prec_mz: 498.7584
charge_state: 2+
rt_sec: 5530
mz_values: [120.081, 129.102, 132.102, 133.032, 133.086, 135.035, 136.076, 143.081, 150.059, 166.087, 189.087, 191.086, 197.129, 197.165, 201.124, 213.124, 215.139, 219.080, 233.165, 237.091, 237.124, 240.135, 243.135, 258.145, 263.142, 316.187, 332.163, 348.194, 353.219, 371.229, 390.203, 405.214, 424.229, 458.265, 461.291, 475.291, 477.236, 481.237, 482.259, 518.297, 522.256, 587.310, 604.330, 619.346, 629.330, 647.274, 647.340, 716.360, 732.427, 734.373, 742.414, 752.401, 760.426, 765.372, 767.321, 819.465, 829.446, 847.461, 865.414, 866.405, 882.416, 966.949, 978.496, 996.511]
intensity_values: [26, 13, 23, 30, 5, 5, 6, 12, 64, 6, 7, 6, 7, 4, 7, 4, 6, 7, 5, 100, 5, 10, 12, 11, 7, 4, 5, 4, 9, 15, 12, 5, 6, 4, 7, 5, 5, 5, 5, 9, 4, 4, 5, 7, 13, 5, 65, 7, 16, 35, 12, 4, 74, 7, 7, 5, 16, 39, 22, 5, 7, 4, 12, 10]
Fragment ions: 237.091 y_2; 760.426 b_6; 647.340 b_5; 150.059 y_1; 847.461 b_7; 120.081 imm(F); 732.427 a_6; 829.446 b_7-H2O; 371.229 b_3; 629.330 b_5-H2O; 243.135 internal-EL; 390.203 internal-LEF; 742.414 b_6-H2O; 258.145 b_2; 996.511 precursor; 240.135 b_2-H2O; 353.219 b_3-H2O; 219.080 y_2-H2O; 201.124 internal-LS; 619.346 a_5; 215.139 internal-EL-CO; 424.229 b_7^2; 332.163 y_3-H2O; 819.465 a_7; 482.259 b_4-H2O; 477.236 internal-EFLS; 348.194 internal-FLS
ID: KELEFLSM
Chance of being right: 98%
Mods: none
Chemical formula: C45H73N9O14S
Calculated monoisotopic mass: 995.4998 Da
Matched intensity: 64%
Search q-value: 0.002
Protein's organism: Homo sapiens
Stretches of unproven order: K1-E2, E4-F5

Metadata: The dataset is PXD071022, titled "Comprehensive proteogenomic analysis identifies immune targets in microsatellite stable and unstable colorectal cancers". Biological source: Homo sapiens. Experimental condition: material: primary tumor tissue (large intestine); clinical group: colorectal adenocarcinoma; extract: HLA class I peptides (W6/32 immunoprecipitation). Protease treatment was omitted before the peptides were measured. Spectra were acquired on Orbitrap Ascend.